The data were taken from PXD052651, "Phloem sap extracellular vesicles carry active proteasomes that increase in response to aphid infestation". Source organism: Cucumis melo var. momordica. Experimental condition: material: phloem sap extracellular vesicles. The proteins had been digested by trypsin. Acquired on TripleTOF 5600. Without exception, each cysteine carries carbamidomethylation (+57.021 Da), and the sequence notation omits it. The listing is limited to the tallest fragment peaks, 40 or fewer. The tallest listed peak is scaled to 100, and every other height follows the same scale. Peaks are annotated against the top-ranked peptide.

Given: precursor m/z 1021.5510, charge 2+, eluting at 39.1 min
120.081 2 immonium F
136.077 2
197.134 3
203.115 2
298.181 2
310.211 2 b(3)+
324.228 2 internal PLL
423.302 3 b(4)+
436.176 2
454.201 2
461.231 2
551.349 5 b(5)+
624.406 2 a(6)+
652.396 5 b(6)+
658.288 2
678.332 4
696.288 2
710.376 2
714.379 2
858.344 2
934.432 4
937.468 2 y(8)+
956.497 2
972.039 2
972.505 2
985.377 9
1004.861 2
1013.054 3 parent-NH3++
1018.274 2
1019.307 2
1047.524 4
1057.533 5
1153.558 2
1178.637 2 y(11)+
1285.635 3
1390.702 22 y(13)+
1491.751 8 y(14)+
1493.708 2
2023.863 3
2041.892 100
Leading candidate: VPLLQTPDGAIFESNAITR - 90%
Modifications: none | Molecular formula: C91H148N24O29 | Monoisotopic mass: 2041.0844 Da | Backbone bonds with an ion: 6 of 18 | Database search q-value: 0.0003 | Precursor neutral mass: 2041.087 Da | Order not shown by the fragments: V1-L3, P7-D8, G9-I11, F12-R19